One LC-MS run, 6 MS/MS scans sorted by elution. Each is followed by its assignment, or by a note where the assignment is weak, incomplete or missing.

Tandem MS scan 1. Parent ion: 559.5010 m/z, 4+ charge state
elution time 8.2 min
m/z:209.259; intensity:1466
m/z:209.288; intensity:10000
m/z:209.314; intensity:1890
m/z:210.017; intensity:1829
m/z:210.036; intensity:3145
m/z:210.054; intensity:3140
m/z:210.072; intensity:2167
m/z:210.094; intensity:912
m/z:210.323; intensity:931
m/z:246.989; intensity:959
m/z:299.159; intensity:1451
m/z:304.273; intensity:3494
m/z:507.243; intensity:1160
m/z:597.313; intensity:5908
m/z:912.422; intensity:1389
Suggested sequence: SAYPHHPTEDSTGGGGSPSHTR (60%)
Ion assignments: y5(2+) at 299.159, y11(2+) at 507.243, y5 at 597.313, y10 at 912.422

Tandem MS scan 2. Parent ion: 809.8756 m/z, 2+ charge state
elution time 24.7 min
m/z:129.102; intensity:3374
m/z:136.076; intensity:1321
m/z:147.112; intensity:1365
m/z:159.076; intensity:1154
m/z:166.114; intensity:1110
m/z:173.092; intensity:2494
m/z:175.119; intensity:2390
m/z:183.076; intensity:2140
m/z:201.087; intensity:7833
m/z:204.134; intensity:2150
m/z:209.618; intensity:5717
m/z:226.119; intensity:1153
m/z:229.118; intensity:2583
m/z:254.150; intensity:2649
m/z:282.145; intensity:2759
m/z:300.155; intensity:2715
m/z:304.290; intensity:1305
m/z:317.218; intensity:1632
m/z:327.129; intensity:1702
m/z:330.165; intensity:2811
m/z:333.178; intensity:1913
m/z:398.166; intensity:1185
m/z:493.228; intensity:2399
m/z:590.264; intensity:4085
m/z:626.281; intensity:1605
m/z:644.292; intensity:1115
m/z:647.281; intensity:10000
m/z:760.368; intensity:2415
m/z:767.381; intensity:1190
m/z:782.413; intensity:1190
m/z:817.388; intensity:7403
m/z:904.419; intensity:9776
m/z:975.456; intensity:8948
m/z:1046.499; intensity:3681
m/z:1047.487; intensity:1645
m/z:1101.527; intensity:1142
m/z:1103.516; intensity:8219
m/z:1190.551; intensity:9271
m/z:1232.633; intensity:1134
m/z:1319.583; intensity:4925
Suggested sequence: EAVESGAASGLGPC[Carbamidomethyl]GEK (99%)
Monoisotopic mass: 1617.7305 Da
Precursor error: +3.8 ppm
Protein: SWI2/SNF2 ISWI-like SANT (TGGT1_321440, S7UJ91)
Order taken from the database: E1-A2, P13-C14, G15-E16
Ion assignments: y1-H2O at 129.102, y1 at 147.112, int AS at 159.076, a2 at 173.092, b2-H2O at 183.076, b2 at 201.087, int VE at 229.118, b3-H2O at 282.145, b3 at 300.155, y3 at 333.178, y5 at 590.264, b7-H2O at 626.281, b7 at 644.292, y6 at 647.281, y7 at 760.368, y8 at 817.388, y9 at 904.419, y10 at 975.456, y11 at 1046.499, y12 at 1103.516, y13 at 1190.551, y14 at 1319.583

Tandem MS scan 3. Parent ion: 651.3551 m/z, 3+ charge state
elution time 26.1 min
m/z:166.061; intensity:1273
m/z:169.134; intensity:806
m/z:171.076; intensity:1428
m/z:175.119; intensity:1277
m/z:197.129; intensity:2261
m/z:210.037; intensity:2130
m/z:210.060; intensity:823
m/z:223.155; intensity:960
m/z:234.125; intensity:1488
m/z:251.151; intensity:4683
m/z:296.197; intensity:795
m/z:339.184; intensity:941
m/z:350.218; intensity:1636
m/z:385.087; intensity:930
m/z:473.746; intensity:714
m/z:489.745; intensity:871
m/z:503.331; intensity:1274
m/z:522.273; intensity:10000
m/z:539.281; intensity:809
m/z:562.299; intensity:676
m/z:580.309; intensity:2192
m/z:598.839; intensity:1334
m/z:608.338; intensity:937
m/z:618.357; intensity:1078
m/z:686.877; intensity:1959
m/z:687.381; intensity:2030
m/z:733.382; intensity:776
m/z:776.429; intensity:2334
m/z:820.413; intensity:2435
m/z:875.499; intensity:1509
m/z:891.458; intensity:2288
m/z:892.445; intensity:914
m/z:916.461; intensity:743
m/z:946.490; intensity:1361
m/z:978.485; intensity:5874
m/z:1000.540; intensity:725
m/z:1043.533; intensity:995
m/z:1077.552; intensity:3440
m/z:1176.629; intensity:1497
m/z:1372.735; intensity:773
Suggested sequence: LHVTEPVVVSASDDKTVR (99%)
Monoisotopic mass: 1951.0375 Da
Precursor error: +3.1 ppm
Protein: Pre-mRNA-processing factor 19 (TGGT1_320210, A0A125YIX6)
Order taken from the database: L1-H2, T4-E5, K15-V17
Ion assignments: int PV-CO at 169.134, y1 at 175.119, int PV at 197.129, a2 at 223.155, b2 at 251.151, int PVV at 296.197, b6(2+) at 339.184, b3 at 350.218, y9(2+) at 489.745, y4 at 503.331, y10(2+) at 539.281, b5-H2O at 562.299, b5 at 580.309, y5 at 618.357, y13(2+) at 686.877, y13(2+) iso1 at 687.381, y6 at 733.382, b7 at 776.429, y7 at 820.413, b8 at 875.499, y8 at 891.458, y9 at 978.485, y10 at 1077.552, y11 at 1176.629, y13 at 1372.735

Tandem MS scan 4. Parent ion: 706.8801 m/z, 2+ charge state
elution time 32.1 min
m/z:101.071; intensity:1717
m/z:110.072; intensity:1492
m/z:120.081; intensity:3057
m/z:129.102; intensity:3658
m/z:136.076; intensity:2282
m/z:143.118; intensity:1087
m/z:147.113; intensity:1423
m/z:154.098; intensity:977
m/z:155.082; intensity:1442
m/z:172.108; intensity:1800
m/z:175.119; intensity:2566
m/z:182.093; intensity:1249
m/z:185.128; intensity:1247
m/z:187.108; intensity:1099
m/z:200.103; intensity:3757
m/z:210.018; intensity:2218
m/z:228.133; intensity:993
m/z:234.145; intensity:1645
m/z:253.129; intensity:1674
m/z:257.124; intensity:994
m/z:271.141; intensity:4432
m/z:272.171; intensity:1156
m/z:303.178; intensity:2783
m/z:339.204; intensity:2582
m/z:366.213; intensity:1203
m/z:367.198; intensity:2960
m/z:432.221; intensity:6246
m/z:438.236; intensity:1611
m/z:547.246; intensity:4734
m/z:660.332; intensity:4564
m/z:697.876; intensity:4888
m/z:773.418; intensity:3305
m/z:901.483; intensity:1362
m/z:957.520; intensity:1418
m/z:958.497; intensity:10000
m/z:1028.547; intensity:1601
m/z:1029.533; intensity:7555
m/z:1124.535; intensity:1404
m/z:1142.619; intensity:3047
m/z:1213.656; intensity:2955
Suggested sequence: QAALAALVDC[Carbamidomethyl]VPGK (90%)
Monoisotopic mass: 1411.7493 Da
Precursor error: -2.6 ppm
Protein: 3-hydroxyisobutyrate dehydrogenase (TGGT1_263430, S7UXD1)
Order taken from the database: Q1-A2, A6-G13
Ion assignments: a1 at 101.071, y1-H2O at 129.102, y1 at 147.113, int PG at 155.082, a2 at 172.108, b2-H2O at 182.093, int AL at 185.128, y2-NH3 at 187.108, b2 at 200.103, b3-H2O at 253.129, b3 at 271.141, b4-H2O at 366.213, b4-NH3 at 367.198, b5-NH3 at 438.236, p-H2O(2+) at 697.876, y9 at 958.497, y10 at 1029.533, y11 at 1142.619, y12 at 1213.656

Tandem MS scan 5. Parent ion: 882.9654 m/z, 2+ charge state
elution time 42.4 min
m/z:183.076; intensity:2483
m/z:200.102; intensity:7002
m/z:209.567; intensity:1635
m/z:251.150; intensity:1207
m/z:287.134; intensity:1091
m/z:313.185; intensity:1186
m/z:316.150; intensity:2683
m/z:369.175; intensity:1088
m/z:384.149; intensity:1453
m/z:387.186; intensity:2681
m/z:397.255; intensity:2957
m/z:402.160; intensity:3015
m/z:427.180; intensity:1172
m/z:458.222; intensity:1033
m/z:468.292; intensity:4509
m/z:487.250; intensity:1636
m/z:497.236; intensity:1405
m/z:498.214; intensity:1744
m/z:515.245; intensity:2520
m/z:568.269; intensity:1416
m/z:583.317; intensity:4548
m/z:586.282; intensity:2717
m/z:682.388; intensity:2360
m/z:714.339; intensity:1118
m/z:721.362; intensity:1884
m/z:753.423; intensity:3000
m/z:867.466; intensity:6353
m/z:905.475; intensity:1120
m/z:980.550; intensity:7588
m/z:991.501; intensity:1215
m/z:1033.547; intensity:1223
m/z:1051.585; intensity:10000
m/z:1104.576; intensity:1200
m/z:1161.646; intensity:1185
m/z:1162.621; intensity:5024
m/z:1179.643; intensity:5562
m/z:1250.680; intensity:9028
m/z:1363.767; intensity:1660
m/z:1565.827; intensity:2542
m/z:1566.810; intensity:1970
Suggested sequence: AQSDLAQALNAVDAHLK (99%)
Monoisotopic mass: 1763.9166 Da
Precursor error: -0.2 ppm
Protein: Putative elongation factor 1-gamma (TGGT1_300140, A0A125YG44)
Order taken from the database: A1-Q2, H15-K17
Ion assignments: b2-NH3 at 183.076, b2 at 200.102, int HL at 251.150, b3 at 287.134, int LAQ at 313.185, int SDL at 316.150, b4-H2O at 384.149, int SDLA at 387.186, y3 at 397.255, b4 at 402.160, y4 at 468.292, a5 at 487.250, b5-H2O at 497.236, b5-NH3 at 498.214, b5 at 515.245, b6-H2O at 568.269, y5 at 583.317, b6 at 586.282, y6 at 682.388, b7 at 714.339, y7 at 753.423, y8 at 867.466, y9 at 980.550, y10 at 1051.585, y11-NH3 at 1162.621, y11 at 1179.643, y12 at 1250.680, y13 at 1363.767, y15 at 1565.827

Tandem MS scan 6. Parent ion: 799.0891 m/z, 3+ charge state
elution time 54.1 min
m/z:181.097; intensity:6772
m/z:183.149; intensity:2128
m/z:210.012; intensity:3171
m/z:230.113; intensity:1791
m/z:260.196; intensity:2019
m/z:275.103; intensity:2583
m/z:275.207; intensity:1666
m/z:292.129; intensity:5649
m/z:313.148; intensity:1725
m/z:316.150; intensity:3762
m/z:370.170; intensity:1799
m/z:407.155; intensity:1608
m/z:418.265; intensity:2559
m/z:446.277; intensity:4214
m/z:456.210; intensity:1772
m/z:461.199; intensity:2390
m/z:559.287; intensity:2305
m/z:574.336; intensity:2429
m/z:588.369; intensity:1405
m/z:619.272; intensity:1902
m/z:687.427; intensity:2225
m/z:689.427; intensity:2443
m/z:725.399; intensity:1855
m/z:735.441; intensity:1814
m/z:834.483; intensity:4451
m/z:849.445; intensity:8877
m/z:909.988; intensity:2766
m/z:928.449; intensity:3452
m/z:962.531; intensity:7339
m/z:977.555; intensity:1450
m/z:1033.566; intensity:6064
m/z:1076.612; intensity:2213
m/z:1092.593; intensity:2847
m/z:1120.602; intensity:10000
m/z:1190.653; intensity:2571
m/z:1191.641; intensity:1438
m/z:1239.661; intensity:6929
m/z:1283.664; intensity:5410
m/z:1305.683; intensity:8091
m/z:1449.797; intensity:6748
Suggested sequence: QTTFVGPTNPIFDELFALEKK (90%)
Monoisotopic mass: 2394.2471 Da
Precursor error: -0.7 ppm
Protein: Putative 26s proteasome subunit p55 (TGGT1_261210, A0A125YZG8)
Order taken from the database: Q1-T2, T3-V5, G6-N9, P10-I11, E14-L15, A17-E19
Ion assignments: b2 at 230.113, y2 at 275.207, b3-H2O at 313.148, int GPTN at 370.170, b4-NH3 at 461.199, b5-H2O at 559.287, y5 at 588.369, y12(2+) at 725.399, y6 at 735.441, y16(2+) at 909.988, b9-H2O at 928.449, y8 at 977.555, y9 at 1092.593, y10 at 1239.661, y12 at 1449.797
Apparently also in the isolation window: YQDNLEFLQWLK (2+, m/z 798.91): y2 at 260.196, b2 at 292.129, b3 at 407.155, y3 at 446.277, y4 at 574.336, y6 at 834.483, y8 at 1076.612, y9 at 1190.653, y10 at 1305.683

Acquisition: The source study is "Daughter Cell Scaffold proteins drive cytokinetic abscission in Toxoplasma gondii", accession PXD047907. Species: Toxoplasma gondii GT1. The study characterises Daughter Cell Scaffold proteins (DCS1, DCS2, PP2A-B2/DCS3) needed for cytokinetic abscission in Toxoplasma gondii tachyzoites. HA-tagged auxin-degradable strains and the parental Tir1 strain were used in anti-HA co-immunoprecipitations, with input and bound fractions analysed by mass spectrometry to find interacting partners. The sample: material: tachyzoites. Digestion enzyme: trypsin. Which instrument? Q Exactive.